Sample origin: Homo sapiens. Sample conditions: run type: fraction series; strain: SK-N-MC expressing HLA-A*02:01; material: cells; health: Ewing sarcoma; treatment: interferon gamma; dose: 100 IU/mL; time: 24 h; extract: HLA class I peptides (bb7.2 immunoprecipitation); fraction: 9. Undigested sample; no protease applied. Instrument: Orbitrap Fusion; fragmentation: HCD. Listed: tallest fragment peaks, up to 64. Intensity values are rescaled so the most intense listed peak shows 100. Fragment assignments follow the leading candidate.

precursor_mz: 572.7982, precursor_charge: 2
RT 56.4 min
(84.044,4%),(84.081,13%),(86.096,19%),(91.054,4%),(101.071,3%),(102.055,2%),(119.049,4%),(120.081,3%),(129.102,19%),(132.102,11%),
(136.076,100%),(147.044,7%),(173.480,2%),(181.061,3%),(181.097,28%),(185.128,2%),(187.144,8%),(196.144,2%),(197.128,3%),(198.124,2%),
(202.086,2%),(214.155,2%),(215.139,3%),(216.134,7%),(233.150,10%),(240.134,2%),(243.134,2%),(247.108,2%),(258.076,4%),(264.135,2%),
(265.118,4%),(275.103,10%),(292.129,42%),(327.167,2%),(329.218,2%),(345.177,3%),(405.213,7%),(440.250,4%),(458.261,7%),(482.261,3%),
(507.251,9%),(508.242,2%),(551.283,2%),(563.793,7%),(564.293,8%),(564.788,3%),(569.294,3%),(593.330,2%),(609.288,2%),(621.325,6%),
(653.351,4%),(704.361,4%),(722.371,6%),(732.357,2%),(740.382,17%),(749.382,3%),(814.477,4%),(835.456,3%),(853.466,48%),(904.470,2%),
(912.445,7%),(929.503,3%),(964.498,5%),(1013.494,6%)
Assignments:
| m/z | ion |
|---|---|
| 84.044 | imm. E-H2O |
| 84.081 | imm. K-NH3 |
| 86.096 | imm. L/I |
| 101.071 | imm. Q |
| 102.055 | imm. E |
| 132.102 | y1 |
| 136.076 | imm. Y |
| 198.124 | int SK-H2O |
| 215.139 | y2-H2O |
| 216.134 | int SK |
| 233.150 | y2 |
| 247.108 | int YT-H2O |
| 264.135 | a2 |
| 265.118 | int YT |
| 275.103 | b2-NH3 |
| 292.129 | b2 |
| 327.167 | int SKE-H2O |
| 329.218 | int LSK |
| 345.177 | int SKE |
| 405.213 | b3 |
| 458.261 | int LSKE |
| 482.261 | y8-H2O^2+ |
| 507.251 | b8^2+ |
| 508.242 | int SKEY |
| 563.793 | parent-H2O^2+ |
| 564.293 | parent-H2O^2+ iso1 |
| 653.351 | y5 |
| 722.371 | y6-H2O |
| 732.357 | b6-NH3 |
| 740.382 | y6 |
| 749.382 | b6 |
| 835.456 | y7-H2O |
| 853.466 | y7 |
| 912.445 | b7 |
| 964.498 | y8-NH3 |
| 1013.494 | b8 |
Interpretation: YQLSKEYTL (99%)
Mods: none
Elemental formula: C53H81N11O17
Calculated mass: 1143.5812 Da
Bond coverage: 6 of 8
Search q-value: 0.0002
Organism: Homo sapiens
Order taken from the database: Y1-Q2, K5-E6